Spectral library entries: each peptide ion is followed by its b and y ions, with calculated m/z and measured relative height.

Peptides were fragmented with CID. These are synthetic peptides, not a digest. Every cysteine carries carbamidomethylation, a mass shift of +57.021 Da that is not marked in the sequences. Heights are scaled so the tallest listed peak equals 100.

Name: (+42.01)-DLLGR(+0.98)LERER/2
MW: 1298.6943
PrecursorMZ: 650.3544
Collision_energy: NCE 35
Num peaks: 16
271.129 3 b2
304.162 2 y2
384.213 4 b3
441.234 3 b4
458.752 2 y7++
460.263 10 y3
498.777 1 b8++
515.294 2 y8++
563.299 23 b9++
571.836 100 y9++
589.305 1 y4
598.320 2 b5
702.389 2 y5
711.404 1 b6
996.547 2 b8
1125.590 5 b9

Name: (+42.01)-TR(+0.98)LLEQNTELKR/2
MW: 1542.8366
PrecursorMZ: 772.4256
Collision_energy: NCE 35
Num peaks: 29
301.151 20 b2
303.214 8 y2
380.719 2 y6++
392.714 1 b6++
414.235 32 b3
416.298 23 y3
444.749 2 y7++
449.735 2 b7++
500.259 4 b8++
509.270 5 y8++
527.319 14 b4
545.341 9 y4
565.812 18 y9++
621.322 4 b10++
622.354 100 y10++
646.388 16 y5
656.361 8 b5
685.370 6 b11++
700.896 19 y11++
760.431 30 y6
888.490 55 y7
898.463 5 b7
999.511 12 b8
1017.532 84 y8
1128.553 4 b9
1130.616 52 y9
1241.637 3 b10
1243.700 25 y10
1369.732 1 b11

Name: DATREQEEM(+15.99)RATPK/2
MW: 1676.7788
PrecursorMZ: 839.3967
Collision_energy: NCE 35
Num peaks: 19
244.166 5 y2
345.213 7 y3
416.250 14 y4
573.263 4 b5
701.321 3 b6
717.818 1 b12++
719.387 1 y6
746.365 3 y12++
766.344 2 b13++
781.883 34 y13++
830.364 100 b7
959.406 3 b8
1105.531 6 y9
1106.442 2 b9
1234.573 2 y10
1262.543 1 b10
1333.580 4 b11
1390.674 1 y11
1434.628 25 b12

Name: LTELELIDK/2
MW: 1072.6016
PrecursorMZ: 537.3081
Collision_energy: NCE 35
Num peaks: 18
215.139 15 b2
244.658 4 y4++
262.140 62 y2
344.182 11 b3
365.721 2 y6++
375.224 81 y3
430.242 2 y7++
457.266 6 b4
480.766 4 y8++
488.308 100 y4
586.308 5 b5
617.350 5 y5
699.392 15 b6
730.435 31 y6
812.476 9 b7
859.477 5 y7
927.503 6 b8
960.525 3 y8

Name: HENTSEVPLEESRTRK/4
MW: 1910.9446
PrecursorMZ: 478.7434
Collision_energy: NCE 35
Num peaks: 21
267.109 2 b2
285.119 4 b5++
324.201 2 y5++
340.193 8 y8+++
349.641 6 b6++
372.544 64 y9+++
399.175 16 b7++
405.567 12 y10+++
447.701 2 b8++
448.581 3 y11+++
453.244 1 y7++
482.199 2 b4
509.786 4 y8++
549.288 1 y14+++
558.312 100 y9++
569.231 2 b5
607.846 15 y10++
672.367 25 y11++
698.274 44 b6
715.884 1 y12++
797.342 11 b7

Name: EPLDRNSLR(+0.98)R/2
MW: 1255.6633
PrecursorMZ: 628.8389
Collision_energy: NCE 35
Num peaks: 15
323.685 4 y5++
401.736 43 y6++
445.288 1 y3
455.214 5 b4
459.249 6 y7++
463.241 5 b8++
515.791 6 y8++
541.783 2 b9++
564.318 70 y9++
611.315 100 b5
646.363 2 y5
802.464 6 y6
812.390 1 b7
1030.575 2 y8
1082.559 6 b9